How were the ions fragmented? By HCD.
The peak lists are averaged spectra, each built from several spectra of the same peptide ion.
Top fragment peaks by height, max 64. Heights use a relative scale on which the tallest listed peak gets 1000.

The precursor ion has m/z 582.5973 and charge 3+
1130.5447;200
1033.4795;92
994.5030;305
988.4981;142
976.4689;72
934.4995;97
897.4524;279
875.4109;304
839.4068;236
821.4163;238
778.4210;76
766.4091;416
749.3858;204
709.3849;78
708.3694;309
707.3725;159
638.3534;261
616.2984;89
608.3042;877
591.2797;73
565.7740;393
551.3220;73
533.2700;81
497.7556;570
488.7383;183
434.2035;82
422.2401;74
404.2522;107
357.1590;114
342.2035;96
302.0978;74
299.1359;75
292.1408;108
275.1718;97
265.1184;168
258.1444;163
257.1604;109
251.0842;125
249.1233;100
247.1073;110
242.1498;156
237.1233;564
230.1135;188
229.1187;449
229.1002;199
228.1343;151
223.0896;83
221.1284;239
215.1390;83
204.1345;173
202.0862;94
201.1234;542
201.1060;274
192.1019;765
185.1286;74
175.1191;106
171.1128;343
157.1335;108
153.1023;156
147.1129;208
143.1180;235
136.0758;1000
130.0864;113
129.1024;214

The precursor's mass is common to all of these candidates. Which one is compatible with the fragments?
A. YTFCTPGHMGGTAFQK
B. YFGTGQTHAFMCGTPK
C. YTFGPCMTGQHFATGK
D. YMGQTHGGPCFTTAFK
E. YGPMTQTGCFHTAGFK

It is A, YTFCTPGHMGGTAFQK. Matches among the b and y ions: 12 for A, 1 for B, 3 for C, 1 for D and 2 for E.

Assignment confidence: 99%
Annotation: 136.0758 (imm. Y); 237.1233 (a2); 565.7740 (y11^2+); 708.3694 (y7); 839.4068 (y8); 129.1024 (y1-18); 147.1129 (y1); 1130.5447 (y11); 230.1135 (internal GTA); 488.7383 (y9^2+); 265.1184 (b2); 258.1444 (y2-17); 130.0864 (y1-17); 247.1073 (b2-18); 257.1604 (y2-18); 292.1408 (internal PGH); 275.1718 (y2); 1033.4795 (y10); 616.2984 (y12^2+); 709.3849 (y7 isotope); 422.2401 (y3); 976.4689 (y9)